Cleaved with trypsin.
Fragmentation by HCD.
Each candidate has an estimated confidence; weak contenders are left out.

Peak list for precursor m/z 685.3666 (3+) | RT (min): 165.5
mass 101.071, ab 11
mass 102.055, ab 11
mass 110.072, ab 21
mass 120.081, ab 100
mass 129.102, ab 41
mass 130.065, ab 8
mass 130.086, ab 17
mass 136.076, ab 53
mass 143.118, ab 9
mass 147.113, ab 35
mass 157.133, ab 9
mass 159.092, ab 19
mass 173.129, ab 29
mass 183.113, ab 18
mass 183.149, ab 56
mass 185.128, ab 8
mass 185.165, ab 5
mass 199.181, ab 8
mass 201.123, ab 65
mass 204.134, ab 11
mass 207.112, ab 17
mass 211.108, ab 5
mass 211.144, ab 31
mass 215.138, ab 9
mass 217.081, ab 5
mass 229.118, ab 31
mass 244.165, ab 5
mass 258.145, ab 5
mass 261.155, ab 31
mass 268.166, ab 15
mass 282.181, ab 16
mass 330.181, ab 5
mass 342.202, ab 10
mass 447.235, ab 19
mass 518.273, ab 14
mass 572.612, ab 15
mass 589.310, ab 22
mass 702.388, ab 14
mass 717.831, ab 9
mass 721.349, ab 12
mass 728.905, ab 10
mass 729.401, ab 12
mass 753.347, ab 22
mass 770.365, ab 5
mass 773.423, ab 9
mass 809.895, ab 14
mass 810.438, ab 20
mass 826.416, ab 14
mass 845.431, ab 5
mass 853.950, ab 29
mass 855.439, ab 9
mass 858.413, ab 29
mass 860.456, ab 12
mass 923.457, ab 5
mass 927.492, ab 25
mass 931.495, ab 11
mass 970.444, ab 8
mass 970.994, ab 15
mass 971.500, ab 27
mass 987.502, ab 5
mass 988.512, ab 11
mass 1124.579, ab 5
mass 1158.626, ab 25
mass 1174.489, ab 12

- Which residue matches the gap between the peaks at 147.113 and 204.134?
  The two peaks differ by 57.021; this matches glycine (G), residue mass 57.021.

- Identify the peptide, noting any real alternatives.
  #1 LSFSYGRALQASALAAWGGK - very strong

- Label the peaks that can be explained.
  imm(Q) 101.071
imm(F) 120.081
y(1)-H2O 129.102
y(1)-NH3 130.086
imm(Y) 136.076
y(1) 147.113
int. AL-CO 157.133
imm(W) 159.092
a(2) 173.129
b(2)-H2O 183.113
int. AL 185.128
b(2) 201.123
y(2) 204.134
y(3) 261.155
b(3)-H2O 330.181
y(4) 447.235
y(5) 518.273
y(6) 589.310
y(7) 702.388
y(15)++ 728.905
y(15)++ iso1 729.401
y(8) 773.423
y(16)++ 810.438
y(17)-NH3++ 845.431
y(17)++ 853.950
y(9) 860.456
y(18)++ 927.492
y(10) 931.495
y(19)++ 970.994
y(19)++ iso1 971.500

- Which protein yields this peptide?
  Fructose-bisphosphate aldolase B (ALDOB, P05062), residues 298 to 317.

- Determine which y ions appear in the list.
  y1, y2, y3, y4, y5, y6, y7, y8, y9, y10, y15, y16, y17, y18 and y19.

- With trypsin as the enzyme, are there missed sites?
  Missed cleavages: 1; C-terminal to R7.

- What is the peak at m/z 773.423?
  The peak at m/z 773.423 belongs to y(8), i.e. the last 8 residues (ALAAWGGK), charge 1+.